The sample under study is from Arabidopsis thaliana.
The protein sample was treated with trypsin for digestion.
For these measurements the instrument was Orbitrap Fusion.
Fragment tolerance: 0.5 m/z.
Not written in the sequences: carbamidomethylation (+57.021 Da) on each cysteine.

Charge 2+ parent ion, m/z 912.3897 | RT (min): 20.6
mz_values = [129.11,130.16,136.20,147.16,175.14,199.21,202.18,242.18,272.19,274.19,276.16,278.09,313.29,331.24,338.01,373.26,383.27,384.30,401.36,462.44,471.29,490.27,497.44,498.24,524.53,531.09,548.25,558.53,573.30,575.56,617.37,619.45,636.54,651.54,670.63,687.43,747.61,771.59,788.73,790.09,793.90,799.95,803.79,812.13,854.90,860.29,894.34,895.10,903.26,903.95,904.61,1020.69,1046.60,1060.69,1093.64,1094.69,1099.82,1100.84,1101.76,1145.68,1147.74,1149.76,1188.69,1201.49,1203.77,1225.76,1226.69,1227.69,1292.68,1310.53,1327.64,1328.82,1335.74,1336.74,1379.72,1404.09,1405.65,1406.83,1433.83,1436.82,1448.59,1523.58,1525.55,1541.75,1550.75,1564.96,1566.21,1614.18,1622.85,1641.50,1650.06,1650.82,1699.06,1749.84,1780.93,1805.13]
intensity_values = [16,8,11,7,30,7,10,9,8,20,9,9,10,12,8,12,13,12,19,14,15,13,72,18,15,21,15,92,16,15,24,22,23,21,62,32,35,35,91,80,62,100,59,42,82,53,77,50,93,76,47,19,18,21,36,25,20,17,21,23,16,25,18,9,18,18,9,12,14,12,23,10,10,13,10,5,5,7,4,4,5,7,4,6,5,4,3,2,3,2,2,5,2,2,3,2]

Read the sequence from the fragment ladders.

From precursor m/z 912.3897 and charge 2+, the neutral mass comes to 1822.765 Da.

The y series goes from the C-terminus, and its starting value is water plus a proton (19.018):
y1 175.14: +156.12 = R
y2 274.19: +99.05 = V
y(n) 619.45: +345.26 = an unread stretch
y(n) 1188.69: +569.24 = an unread stretch
y(n) 1335.74: +147.05 = F
y(n) 1406.83: +71.09 = A
y(n) 1622.85: +216.02 = a gap that fits D + T, or E + S (order open)
From the last y ion to the intact peptide (MH+): 200.92 = a gap that fits N + S (order open)

b ladder from the N-terminus, baseline proton = 1.007:
b2 202.18: +201.17 = a gap that fits N + S (order open)
b3 331.24: +129.06 = E
b(n) 894.34: +563.10 = an unread stretch
b(n) 1292.68: +398.34 = an unread stretch
b(n) 1550.75: +258.07 = perhaps E + E
Step from the last b ion to MH+ less water: 255.01 = a gap that fits R + V (order open)

Given the precursor mass, the b ion at 331.24 and the y ion at 1406.83 break bonds that are 86.71 apart: S
Given the precursor mass, the b ion at 894.34 and the y ion at 1188.69 break bonds that are 258.25 apart: perhaps E + E
Given the precursor mass, the b ion at 894.34 and the y ion at 619.45 break bonds that are 310.99 apart: an unread stretch
Given the precursor mass, the b ion at 1292.68 and the y ion at 619.45 break bonds that are 87.35 apart: S

Combined: <gap 201.17>ESAF<gap 258.25><gap 310.99>S<gap 258.07>VR. These steps give only the mass of each gap.

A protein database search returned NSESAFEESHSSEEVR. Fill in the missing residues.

NS weighs 201.075, for the gap of 201.17.
EE weighs 258.085, for the gap of 258.25.
SHS weighs 311.123, for the gap of 310.99.
EE weighs 258.085, for the gap of 258.07.
The peptide's calculated mass is 1822.761 Da.

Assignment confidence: 99%
Labelled peaks: parent-H2O^2+ at 903.26, b8 at 894.34, y14^2+ at 812.13, y13^2+ at 747.61, y1 at 175.14, y5 at 619.45, y2 at 274.19, y10 at 1188.69, b5-H2O at 471.29, b12 at 1292.68, b3 at 331.24, b3-H2O at 313.29, b2 at 202.18, y11 at 1335.74, y12 at 1406.83, b14 at 1550.75, y14 at 1622.85